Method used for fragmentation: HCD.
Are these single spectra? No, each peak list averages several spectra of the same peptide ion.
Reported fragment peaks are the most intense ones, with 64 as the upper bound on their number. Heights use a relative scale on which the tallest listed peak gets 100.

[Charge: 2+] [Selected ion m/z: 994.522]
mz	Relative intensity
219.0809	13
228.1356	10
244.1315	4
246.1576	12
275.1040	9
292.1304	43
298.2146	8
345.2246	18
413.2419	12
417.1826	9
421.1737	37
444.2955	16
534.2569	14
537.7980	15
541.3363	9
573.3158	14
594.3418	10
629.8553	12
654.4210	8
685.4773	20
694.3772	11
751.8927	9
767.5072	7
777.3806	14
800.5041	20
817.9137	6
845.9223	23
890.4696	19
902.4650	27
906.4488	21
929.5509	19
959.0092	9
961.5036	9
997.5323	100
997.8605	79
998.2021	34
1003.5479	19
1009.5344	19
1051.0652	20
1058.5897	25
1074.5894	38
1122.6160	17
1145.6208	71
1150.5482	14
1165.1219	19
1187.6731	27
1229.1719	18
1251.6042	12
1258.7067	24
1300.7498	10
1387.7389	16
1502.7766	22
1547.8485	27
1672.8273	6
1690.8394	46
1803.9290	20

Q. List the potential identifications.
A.
1) AILGMDELSEEDKLVVAR 99%

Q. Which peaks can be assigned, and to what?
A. 1145.6208 = y10 | 1690.8394 = y15 | 902.4650 = y16^2 | 1058.5897 = y9 | 1258.7067 = y11 | 845.9223 = y15^2 | 1502.7766 = y13 | 1803.9290 = y16 | 685.4773 = y6 | 800.5041 = y7 | 929.5509 = y8 | 345.2246 = y3 | 1387.7389 = y12 | 444.2955 = y4 | 573.3158 = y10^2 | 629.8553 = y11^2 | 246.1576 = y2 | 694.3772 = y12^2 | 417.1826 = int(LGMD) | 959.0092 = y17^2 | 751.8927 = y13^2 | 298.2146 = b3 | 1672.8273 = y15-18

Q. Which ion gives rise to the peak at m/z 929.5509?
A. What appears at m/z 929.5509 is y8, namely the last 8 residues (EDKLVVAR), charge 1+.

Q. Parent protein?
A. ATP synthase subunit beta (atpD, P0ABB4), residues 376 to 393.